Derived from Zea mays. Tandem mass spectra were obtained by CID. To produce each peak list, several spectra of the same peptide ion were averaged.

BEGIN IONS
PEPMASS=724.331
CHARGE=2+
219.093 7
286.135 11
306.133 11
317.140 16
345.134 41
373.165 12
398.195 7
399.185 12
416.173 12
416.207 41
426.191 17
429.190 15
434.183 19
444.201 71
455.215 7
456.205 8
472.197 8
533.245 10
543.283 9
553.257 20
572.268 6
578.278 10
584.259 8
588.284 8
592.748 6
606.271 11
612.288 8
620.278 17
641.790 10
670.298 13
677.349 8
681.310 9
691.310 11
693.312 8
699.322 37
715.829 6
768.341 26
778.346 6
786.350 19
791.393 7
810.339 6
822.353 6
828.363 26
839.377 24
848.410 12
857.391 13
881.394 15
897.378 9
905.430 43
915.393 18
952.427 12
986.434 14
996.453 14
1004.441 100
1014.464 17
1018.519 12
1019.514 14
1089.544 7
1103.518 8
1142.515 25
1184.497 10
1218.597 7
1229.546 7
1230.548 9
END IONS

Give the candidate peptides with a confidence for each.
ASGEVPESASVQSAE (prob. 0.99)

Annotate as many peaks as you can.
219.093	y2
286.135	GEV internal
317.140	a4
345.134	b4
373.165	SGEV internal
416.173	y4-H2O
416.207	a5
426.191	b5-H2O
434.183	y4
444.201	b5
472.197	PESAS internal
533.245	y5
620.278	y6
670.298	b7
691.310	y7
778.346	y8
810.339	b9-H2O
828.363	b9
897.378	b10-H2O
915.393	b10
986.434	y10-H2O
996.453	b11-H2O
1004.441	y10
1014.464	b11
1103.518	y11
1142.515	b12
1229.546	b13
1230.548	b13 M+1

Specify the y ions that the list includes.
y2, y4, y5, y6, y7, y8, y10 and y11.